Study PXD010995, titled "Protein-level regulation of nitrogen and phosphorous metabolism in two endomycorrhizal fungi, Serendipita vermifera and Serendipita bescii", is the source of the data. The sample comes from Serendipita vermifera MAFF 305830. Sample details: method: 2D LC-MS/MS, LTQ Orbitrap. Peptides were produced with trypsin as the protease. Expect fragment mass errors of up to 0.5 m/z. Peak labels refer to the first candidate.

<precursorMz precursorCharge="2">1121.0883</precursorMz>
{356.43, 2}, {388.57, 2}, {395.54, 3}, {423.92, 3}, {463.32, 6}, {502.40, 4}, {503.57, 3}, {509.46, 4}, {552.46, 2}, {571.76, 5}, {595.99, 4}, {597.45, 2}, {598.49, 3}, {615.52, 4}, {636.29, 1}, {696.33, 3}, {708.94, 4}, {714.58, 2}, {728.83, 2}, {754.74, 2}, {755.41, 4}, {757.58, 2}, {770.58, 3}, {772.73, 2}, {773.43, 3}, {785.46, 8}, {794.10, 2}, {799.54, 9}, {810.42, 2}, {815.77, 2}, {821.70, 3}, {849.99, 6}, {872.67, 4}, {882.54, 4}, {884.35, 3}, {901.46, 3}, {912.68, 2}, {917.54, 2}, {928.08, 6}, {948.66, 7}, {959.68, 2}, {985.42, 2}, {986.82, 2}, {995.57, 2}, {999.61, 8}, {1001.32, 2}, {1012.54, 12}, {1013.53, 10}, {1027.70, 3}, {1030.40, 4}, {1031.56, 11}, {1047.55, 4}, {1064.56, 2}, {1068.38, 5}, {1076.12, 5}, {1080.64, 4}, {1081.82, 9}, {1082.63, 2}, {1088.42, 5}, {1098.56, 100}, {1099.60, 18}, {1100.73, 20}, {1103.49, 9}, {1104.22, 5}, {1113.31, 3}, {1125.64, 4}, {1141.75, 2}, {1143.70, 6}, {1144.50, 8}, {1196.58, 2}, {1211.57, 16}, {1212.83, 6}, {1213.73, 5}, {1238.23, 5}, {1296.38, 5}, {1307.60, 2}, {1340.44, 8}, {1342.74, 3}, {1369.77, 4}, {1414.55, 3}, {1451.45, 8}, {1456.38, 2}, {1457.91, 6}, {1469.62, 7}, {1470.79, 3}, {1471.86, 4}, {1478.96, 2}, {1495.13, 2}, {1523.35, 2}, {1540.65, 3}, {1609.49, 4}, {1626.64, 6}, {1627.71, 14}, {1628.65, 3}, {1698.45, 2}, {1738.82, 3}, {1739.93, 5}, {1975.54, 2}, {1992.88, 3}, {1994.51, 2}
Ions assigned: y8 785.46, y10 +Q[Deamidated]S 1001.32, y11 +P 1098.56, y12 +L 1211.57, y14 +EE 1469.62, y15 +A 1540.65, y16 +S 1627.71, y17^2 +A 849.99, b9 901.46, b10 +E 1030.40, b13 +LPQ[Deamidated] 1369.77, b16 +SGL 1626.64, b17 +I 1739.93, b8-NH3 755.41, b9-NH3 884.35, b10-H2O 1012.54, b20-NH3 1992.88, y11 M+1 1099.60, y14 M+1 1470.79, y16 M+1 1628.65
Candidate: LITNTASAEELPQ[Deamidated]SGLINGVGR (confidence 98%)
Precursor error: -1.2 ppm | Intensity explained: 41% | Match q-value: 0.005 | Organism: Serendipita vermifera | Observed mass: 2240.162 Da | Stretches of unproven order: L1-T5, G15-L16, N18-R22